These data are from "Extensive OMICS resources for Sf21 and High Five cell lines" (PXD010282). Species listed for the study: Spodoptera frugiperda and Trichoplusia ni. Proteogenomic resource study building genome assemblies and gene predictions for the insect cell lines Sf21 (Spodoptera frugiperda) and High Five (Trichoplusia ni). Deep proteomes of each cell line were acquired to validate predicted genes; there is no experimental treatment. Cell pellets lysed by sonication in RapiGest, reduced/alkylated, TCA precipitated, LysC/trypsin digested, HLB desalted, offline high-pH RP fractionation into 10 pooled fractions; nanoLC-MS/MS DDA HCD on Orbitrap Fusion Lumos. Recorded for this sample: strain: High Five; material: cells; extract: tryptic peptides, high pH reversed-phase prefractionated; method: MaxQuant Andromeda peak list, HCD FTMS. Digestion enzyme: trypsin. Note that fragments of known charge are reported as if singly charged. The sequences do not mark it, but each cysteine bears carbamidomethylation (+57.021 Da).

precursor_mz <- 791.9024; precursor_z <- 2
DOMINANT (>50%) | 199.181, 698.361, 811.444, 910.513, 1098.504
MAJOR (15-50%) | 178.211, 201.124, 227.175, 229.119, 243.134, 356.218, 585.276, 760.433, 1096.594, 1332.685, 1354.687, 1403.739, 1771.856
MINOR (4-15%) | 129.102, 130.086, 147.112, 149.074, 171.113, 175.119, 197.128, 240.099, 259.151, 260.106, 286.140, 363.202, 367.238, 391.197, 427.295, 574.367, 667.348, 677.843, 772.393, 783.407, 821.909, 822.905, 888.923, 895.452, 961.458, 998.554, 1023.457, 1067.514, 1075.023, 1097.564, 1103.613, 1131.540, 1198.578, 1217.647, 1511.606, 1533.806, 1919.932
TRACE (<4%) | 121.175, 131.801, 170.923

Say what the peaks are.
175.119 [y1+ +R]; 391.197 [y3+ +SE]; 585.276 [y5+ +GH]; 698.361 [y6+ +L]; 811.444 [y7+ +I]; 910.513 [y8+ +V]; 1096.594 [y9+ +W]; 1354.687 [y12+ +GSN]; 677.843 [y12++]; 229.119 [b2+ +DI]; 286.140 [b3+ +G]; 201.124 [a2+]; 171.113 [int(IG)]; 199.181 [int(IL-CO)]; 227.175 [int(IL)]

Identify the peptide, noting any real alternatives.
DIGSNWVILGHSER, 99%

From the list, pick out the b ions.
b2 and b3.

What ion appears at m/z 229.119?
Ion: b2+. m/z: 229.119. Corresponds to the first 2 residues (DI), charge 1+.

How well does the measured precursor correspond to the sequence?
We calculate m/z 791.9023, so the error is +0.2 ppm.

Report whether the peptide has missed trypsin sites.
No, none.